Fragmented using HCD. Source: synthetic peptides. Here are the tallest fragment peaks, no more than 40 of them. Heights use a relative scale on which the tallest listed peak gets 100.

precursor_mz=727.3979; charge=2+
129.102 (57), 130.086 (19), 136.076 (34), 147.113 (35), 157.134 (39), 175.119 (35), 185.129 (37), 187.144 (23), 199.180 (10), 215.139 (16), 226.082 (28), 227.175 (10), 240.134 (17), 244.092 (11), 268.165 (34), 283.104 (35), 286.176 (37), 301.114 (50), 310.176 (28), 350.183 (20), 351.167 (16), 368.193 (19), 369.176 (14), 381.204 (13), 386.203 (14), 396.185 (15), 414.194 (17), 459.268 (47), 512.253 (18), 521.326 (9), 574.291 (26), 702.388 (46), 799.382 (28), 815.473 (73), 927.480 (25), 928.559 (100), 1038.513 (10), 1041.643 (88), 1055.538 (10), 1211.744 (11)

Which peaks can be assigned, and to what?
mz,ion
147.113,y(1) +K
310.176,y(2) +Y
512.253,y(4) +MA
799.382,y(7) +GMV
927.480,y(8) +K
1055.538,y(9) +Q
185.129,b(2) +AL
286.176,b(3) +T
129.102,y(1)-H2O
130.086,y(1)-NH3
1038.513,y(9)-NH3
268.165,b(3)-H2O
157.134,a(2)
136.076,imm. Y

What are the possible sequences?
ALTLQKGMVMAYK [99%]
Probable co-eluting peptide: ENGIIILKDNVAR (2+), giving y(1) 175.119, b(2) 244.092, b(3) 301.114, y(4) 459.268, y(5) 574.291, y(6) 702.388, y(7) 815.473, y(8) 928.559, y(9) 1041.643, y(11) 1211.744